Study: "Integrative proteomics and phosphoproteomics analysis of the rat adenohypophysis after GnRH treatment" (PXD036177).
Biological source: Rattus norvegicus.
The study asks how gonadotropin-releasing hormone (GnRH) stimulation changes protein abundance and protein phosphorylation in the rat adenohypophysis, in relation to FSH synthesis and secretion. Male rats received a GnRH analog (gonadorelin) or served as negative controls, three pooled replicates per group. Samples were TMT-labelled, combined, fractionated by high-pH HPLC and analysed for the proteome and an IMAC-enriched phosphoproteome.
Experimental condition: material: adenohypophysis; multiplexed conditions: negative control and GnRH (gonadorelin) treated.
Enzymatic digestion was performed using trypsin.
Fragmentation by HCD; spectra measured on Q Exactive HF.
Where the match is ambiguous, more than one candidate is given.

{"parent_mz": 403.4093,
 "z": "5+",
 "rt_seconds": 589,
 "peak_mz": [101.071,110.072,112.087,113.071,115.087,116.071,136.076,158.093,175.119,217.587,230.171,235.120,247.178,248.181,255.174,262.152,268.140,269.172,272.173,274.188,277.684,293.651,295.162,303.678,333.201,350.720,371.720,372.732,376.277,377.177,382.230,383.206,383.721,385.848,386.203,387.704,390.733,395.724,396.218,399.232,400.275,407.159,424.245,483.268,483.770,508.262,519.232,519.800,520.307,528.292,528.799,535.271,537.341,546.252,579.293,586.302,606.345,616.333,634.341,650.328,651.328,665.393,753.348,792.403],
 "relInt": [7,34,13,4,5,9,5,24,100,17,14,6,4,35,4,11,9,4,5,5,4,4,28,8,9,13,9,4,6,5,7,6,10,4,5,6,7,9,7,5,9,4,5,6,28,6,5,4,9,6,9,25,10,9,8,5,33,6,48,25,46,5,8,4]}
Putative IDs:
1. [+229.1629]-VAHQPPYTHPHC[+57.0215]SPR (confidence 99%)
PTMs: a TMT 6/10/11-plex tag on the N-terminus and carbamidomethylation on C12; Precursor error: +4.9 ppm; Matched intensity: 32%; Backbone bonds with an ion: 7 of 14; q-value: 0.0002; Neutral mass: 2012.010 Da; Order not fixed by the main ion series: V1-A2, P5-H9, P10-H11, C12-S13
Peak annotations: y1 +R 175.119, y2 +P 272.173, y4 +C[+57.0215]S 519.232, y6 +PH 753.348, y6++ 377.177, b2 +[+229.1629]-VA 400.275, b3 +H 537.341, b3++ 269.172, b4 +Q 665.393, b4++ 333.201, y1-NH3 158.093, immonium Q 101.071, immonium H 110.072, immonium R-NH3 112.087, immonium Y 136.076, intact tag 230.171